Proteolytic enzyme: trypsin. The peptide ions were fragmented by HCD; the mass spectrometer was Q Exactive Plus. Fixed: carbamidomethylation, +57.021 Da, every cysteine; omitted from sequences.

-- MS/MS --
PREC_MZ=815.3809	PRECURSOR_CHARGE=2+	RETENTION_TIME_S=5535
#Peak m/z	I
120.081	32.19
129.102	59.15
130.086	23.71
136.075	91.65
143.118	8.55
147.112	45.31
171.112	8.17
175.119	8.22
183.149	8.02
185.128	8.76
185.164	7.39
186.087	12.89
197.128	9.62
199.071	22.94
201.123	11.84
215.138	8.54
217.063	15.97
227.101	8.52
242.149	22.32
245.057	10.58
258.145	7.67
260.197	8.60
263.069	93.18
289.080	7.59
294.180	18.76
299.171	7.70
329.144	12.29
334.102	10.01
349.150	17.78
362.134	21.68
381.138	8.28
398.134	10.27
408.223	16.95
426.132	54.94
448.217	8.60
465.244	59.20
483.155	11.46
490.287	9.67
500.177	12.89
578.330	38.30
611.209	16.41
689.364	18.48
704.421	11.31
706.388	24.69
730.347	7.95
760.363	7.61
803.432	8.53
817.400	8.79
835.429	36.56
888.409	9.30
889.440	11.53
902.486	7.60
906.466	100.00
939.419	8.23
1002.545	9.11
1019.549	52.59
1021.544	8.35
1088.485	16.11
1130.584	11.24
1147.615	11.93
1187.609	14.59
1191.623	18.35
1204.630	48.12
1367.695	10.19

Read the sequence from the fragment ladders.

Precursor m/z 815.3809, charge 2+, neutral mass 1628.747 Da.

y ions in order from the C-terminus, measured from water plus a proton (19.018):
y1 147.112: +128.094 = K
y2 294.180: +147.068 = F
y3 408.223: +114.043 = N
y4 465.244: +57.021 = G
y5 578.330: +113.086 = L/I
y6 706.388: +128.058 = Q
y7 835.429: +129.041 = E
y8 906.466: +71.037 = A
y9 1019.549: +113.083 = L/I
y10 1147.615: +128.066 = Q
y11 1204.630: +57.015 = G
y12 1367.695: +163.065 = Y
Remaining mass between the last y ion and MH+: 262.06 = a mass that would fit D + M(+15.99)

b series from the N-terminal end, starting value H+ (1.007):
b2 263.069: +262.062 = a mass that would fit D + M(+15.99), or M + M
b3 426.132: +163.063 = Y
b4 483.155: +57.023 = G
b5 611.209: +128.054 = Q

Result: <262.062>YGQLAEQLGNFK, incomplete where a mass is shown. Any L could be I.

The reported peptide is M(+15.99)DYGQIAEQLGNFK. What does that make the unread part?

Gap 262.062 -> M(+15.99)D (262.062)
Peptide mass: 1628.750 Da (calculated).

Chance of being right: 99%
Marked peaks:
906.466	y8
263.069	b2
136.075	imm(Y)
465.244	y4
129.102	y1-H2O
426.132	b3
1019.549	y9
1204.630	y11
147.112	y1
578.330	y5
835.429	y7
120.081	imm(F)
706.388	y6
130.086	y1-NH3
199.071	b2-CH4SO
242.149	QI internal
362.134	b3-CH4SO
294.180	y2
689.364	y6-NH3
349.150	YGQ internal
408.223	y3
611.209	b5
1187.609	y11-NH3
186.087	GQ internal
329.144	AEQ internal
1147.615	y10
889.440	y8-NH3
483.155	b4
1130.584	y10-NH3
245.057	b2-H2O
398.134	a3
1367.695	y12
185.128	IA internal
448.217	y4-NH3
143.118	LG-CO internal
171.112	LG internal
299.171	GQI internal